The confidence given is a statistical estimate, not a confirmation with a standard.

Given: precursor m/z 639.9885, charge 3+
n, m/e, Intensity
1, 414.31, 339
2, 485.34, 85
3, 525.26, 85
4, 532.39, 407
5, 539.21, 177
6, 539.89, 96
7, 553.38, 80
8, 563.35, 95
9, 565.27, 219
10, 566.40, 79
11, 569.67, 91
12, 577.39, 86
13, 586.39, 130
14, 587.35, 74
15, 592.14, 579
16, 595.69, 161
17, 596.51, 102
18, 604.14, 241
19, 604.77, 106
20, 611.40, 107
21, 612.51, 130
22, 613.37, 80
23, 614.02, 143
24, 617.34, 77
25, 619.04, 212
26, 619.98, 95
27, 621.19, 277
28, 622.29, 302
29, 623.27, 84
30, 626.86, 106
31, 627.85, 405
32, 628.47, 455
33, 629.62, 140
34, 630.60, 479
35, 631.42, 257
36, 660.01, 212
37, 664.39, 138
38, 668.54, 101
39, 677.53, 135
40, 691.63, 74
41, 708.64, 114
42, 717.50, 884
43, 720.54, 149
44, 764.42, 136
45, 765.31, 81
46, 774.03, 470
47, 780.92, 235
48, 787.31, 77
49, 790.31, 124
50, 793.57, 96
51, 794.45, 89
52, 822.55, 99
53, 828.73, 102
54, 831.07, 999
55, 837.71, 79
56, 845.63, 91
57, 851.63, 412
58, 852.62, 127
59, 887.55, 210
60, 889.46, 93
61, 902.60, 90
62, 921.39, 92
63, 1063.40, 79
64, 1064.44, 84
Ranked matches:
#1 GSLNLDQLRQEVSTDDK (0.99)
Calculated monoisotopic mass: 1916.9439 Da | Error: -0.1 ppm | Backbone bonds with an ion: 10 of 16 | Precursor neutral mass: 1916.944 Da
Annotation: 485.34 b5+, 539.21 y9++, 563.35 b10++, 565.27 y5+, 566.40 y5+ iso1, 592.14 y15+++, 627.85 b11++, 660.01 y11++, 664.39 y6+, 677.53 b12++, 717.50 y12++, 774.03 y13++, 831.07 y14++, 887.55 y15++, 921.39 y8+

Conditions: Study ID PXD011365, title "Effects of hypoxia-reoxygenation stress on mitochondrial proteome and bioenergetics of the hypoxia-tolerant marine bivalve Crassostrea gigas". The specimen is from Magallana gigas. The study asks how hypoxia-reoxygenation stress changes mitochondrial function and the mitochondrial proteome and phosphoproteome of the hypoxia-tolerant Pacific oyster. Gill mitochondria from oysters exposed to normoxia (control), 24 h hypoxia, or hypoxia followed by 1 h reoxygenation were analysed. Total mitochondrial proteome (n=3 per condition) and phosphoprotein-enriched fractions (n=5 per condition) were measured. Sample conditions: material: gill mitochondria; extract: phosphoprotein-enriched mitochondrial proteins. Proteolysis was carried out with trypsin. Fragment masses are of low resolution, good to about 0.5 m/z.